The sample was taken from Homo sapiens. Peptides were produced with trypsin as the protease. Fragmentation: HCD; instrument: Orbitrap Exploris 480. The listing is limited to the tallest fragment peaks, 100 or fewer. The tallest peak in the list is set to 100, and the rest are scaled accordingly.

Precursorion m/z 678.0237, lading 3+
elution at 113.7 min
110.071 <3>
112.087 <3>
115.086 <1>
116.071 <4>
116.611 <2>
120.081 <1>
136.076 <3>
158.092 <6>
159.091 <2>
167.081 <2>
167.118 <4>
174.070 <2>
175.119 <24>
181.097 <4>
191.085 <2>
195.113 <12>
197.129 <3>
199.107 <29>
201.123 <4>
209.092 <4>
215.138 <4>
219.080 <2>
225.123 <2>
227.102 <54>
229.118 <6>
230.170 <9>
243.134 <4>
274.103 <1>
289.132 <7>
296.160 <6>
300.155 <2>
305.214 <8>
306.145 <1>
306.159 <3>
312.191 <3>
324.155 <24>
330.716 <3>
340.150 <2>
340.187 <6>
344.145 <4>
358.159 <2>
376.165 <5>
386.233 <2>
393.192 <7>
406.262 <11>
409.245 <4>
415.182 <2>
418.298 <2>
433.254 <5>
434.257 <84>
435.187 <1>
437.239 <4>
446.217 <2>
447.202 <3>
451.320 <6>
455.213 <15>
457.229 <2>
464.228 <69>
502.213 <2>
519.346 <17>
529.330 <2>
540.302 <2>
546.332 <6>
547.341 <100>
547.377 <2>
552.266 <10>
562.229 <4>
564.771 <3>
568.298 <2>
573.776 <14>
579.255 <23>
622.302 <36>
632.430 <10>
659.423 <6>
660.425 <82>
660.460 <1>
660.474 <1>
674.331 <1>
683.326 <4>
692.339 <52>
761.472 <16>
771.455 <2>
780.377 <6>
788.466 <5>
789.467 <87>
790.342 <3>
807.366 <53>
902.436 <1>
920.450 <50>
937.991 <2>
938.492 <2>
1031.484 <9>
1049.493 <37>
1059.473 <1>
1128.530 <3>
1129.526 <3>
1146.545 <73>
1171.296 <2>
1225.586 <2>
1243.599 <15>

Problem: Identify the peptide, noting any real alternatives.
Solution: [TMTpro]-EILEPPEIDLDASMR
Certainty: 99%

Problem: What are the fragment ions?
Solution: b2 at 547.341, b4 at 789.467, b1 at 434.257, b3 at 660.425, y10 at 1146.545, y4 at 464.228, int. EP at 227.102, y7 at 807.366, y6 at 692.339, y8 at 920.450, y9 at 1049.493, y11²⁺ at 622.302, int. EP-CO at 199.107, y1 at 175.119, int. EPP at 324.155, y5 at 579.255, a2 at 519.346, a4 at 761.472, int. PEID at 455.213, y11 at 1243.599, y10²⁺ at 573.776, int. PP at 195.113, a1 at 406.262, int. PPEID at 552.266, a3 at 632.430, y9-H2O at 1031.484, intact tag at 305.214, y2-NH3 at 289.132, y3 at 393.192, int. LEP at 340.187, y1-NH3 at 158.092, int. ID at 229.118, y3-NH3 at 376.165, int. PEIDLD at 683.326, int. LEPP at 437.239, int. ID-CO at 201.123, int. PP-CO at 167.118, y5-NH3 at 562.229, int. DLD at 344.145, int. EP-H2O at 209.092, int. LE-CO at 215.138, int. LE at 243.134, y7-NH3 at 790.342, y4-NH3 at 447.202, y2 at 306.159, y10-H2O²⁺ at 564.771, y10-NH3 at 1129.526, y10-H2O at 1128.530, immonium R-NH3 at 112.087, y4-H2O at 446.217, b2-H2O at 529.330, int. DLDA at 415.182, int. EID-H2O at 340.150, int. PEIDL at 568.298, y11-H2O at 1225.586, int. IDLD at 457.229, int. SM-CO at 191.085, int. EID at 358.159, int. SM at 219.080, int. LDA at 300.155, int. LE-H2O at 225.123, b4-H2O at 771.455, int. EPP-H2O at 306.145, y8-H2O at 902.436, y6-H2O at 674.331, int. DAS at 274.103